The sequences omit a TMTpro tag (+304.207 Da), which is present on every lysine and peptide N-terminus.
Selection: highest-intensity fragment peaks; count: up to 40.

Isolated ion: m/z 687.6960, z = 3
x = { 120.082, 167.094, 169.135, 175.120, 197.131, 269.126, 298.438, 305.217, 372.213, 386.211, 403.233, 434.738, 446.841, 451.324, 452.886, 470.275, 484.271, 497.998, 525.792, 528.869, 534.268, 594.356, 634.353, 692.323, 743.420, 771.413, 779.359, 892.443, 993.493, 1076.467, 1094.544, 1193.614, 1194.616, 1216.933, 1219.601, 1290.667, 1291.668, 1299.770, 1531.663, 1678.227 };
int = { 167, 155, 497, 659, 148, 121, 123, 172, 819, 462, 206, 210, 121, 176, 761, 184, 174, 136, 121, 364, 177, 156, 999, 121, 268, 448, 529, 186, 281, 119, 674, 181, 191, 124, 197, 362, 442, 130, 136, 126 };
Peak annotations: 175.120 y1 +R | 403.233 y3 +VE | 692.323 y6 +SSD | 779.359 y7 +S | 892.443 y8 +I | 993.493 y9 +T | 1094.544 y10 +T | 1193.614 y11 +V | 1290.667 y12 +P | 634.353 b4 | 771.413 b5 +H | 386.211 b5^2 | 434.738 b6^2 +P | 484.271 b7^2 +V | 525.792 b8-H2O^2 | 743.420 a5 | 169.135 PV-CO internal | 197.131 PV internal | 305.217 tag ion | 1194.616 y11+i | 1291.668 y12+i
First choice: QGSGHPVTTISSSDVER (firm, 99%)
Chemical formula: C79[13C]7H142N24[15N]2O32
Calculated mass: 2060.0459 Da
Precursor mass error: +9.8 ppm
Bonds covered: 10 of 16
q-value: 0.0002
Taxon: Mus musculus
Observed mass: 2060.066 Da
Stretches of unproven order: Q1-G4, S12-D14, V15-E16

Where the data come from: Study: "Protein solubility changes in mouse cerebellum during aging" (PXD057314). Derived from Mus musculus. Sample details: run type: fraction series; material: cerebellum; fraction: 42. The proteins were cleaved with trypsin. Precursors were fragmented using HCD; instrument: Orbitrap Exploris 480.